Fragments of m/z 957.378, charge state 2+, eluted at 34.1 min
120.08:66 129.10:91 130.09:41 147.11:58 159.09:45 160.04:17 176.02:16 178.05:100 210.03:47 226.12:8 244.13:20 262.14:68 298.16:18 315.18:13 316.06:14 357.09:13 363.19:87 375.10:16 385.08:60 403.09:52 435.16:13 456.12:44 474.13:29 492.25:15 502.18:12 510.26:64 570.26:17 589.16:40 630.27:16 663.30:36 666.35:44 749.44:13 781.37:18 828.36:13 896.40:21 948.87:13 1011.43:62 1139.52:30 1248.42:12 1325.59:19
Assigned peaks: immonium F = 120.08, y1-H2O = 129.10, y1-NH3 = 130.09, y1 = 147.11, immonium W = 159.09, y2-H2O = 244.13, y2 = 262.14, int(WK) = 315.18, b3 = 316.06, y3 = 363.19, a4 = 375.10, b4-H2O = 385.08, b4 = 403.09, b5-H2O = 456.12, b5 = 474.13, y4-H2O = 492.25, y4 = 510.26, y10++ = 570.26, b6 = 589.16, y11++ = 663.30, y6 = 666.35, y7 = 781.37, y15++ = 828.36, y8 = 896.40, prec-NH3++ = 948.87, y9 = 1011.43, y10 = 1139.52, b11 = 1248.42, y11 = 1325.59
Peptide: C(+39.99)DGSADWKDDDGVFTDK (0.75)
Neutral mass: 1912.741 Da

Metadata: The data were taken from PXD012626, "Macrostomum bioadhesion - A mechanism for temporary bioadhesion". The sample is from Macrostomum lignano. Conditions of this sample: strain: DV1; material: adhesive footprints. The enzyme used for digestion was trypsin. For these measurements the instrument was Q Exactive and fragmentation was done by HCD.